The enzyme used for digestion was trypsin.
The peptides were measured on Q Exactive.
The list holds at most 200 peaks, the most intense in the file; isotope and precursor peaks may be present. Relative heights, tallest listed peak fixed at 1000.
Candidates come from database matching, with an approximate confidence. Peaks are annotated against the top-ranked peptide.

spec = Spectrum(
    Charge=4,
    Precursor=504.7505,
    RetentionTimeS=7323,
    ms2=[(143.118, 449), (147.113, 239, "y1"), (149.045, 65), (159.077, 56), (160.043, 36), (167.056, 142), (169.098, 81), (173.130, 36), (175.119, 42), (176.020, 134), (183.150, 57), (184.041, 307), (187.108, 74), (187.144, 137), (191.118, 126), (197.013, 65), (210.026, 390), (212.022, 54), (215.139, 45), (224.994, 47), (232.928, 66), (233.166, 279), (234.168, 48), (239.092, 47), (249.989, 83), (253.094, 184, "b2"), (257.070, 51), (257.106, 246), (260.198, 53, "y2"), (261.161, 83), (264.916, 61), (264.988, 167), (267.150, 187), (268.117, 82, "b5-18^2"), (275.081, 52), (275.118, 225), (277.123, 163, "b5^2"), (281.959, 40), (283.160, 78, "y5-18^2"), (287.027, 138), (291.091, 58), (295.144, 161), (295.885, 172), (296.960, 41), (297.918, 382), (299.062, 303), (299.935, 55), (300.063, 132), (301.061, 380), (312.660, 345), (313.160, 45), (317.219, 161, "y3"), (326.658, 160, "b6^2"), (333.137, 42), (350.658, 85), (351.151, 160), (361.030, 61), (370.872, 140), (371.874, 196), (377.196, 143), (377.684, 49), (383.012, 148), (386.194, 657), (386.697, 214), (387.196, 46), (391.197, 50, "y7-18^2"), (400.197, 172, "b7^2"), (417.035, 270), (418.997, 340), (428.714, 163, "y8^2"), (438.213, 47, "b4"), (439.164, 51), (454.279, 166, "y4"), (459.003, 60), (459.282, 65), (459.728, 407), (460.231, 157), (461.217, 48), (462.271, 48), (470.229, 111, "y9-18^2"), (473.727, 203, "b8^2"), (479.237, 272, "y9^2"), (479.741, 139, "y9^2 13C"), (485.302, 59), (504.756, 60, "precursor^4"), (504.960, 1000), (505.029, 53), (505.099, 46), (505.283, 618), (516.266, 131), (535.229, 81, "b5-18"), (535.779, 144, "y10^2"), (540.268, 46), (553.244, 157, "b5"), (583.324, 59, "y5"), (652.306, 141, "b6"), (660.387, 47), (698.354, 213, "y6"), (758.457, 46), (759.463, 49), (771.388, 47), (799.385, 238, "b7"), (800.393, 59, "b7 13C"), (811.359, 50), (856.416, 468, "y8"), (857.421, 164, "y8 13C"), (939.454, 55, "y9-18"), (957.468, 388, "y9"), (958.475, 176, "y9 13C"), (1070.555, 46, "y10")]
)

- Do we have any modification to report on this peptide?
  No.

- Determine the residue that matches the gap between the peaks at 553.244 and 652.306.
  The gap is 99.062, which matches valine (V), residue mass 99.068.

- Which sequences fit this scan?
  HDGKDVFFLTGTDEHGIK
Conf.: 99%
Next best: none in contention

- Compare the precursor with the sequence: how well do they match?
  The m/z calculates to 504.7510, so the error is -1.0 ppm.

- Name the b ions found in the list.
  b2, b4, b5, b6, b7 and b8.

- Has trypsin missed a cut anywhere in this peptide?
  After K4; 1 in total.

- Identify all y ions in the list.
  y1, y2, y3, y4, y5, y6, y8, y9 and y10.